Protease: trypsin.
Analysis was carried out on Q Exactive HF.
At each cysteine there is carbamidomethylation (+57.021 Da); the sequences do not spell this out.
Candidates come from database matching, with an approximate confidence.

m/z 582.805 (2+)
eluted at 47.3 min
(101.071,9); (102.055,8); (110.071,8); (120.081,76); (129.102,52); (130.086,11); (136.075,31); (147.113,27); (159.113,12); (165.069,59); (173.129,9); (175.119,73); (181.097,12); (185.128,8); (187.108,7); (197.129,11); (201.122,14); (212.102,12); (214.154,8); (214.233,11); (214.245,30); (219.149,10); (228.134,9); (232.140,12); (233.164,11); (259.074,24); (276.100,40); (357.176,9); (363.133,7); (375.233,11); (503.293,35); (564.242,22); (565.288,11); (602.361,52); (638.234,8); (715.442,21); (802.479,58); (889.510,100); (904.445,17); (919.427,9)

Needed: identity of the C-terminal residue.
The residue is arginine (R).

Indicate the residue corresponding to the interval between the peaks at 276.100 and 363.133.
The peaks are 87.033 apart, matching serine (S) with residue mass 87.032.

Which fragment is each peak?
- 101.071: imm. Q
- 173.129: internal SL-CO
- 175.119: y1
- 201.122: internal SL
- 212.102: b2-CH4SO
- 228.134: internal VQ
- 259.074: b2-NH3
- 276.100: b2
- 363.133: b3
- 375.233: y3
- 503.293: y4
- 602.361: y5
- 715.442: y6
- 802.479: y7
- 889.510: y8

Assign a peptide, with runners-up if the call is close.
M[+15.9949]QSSLVQTVR [firm]

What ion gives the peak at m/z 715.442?
For m/z 715.442, the assignment is y6: the last 6 residues (LVQTVR), charge 1+.

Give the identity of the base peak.
For m/z 889.510, the assignment is y8: the last 8 residues (SSLVQTVR), charge 1+.

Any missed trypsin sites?
Missed cleavages: none.

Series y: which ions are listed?
y1, y3, y4, y5, y6, y7 and y8.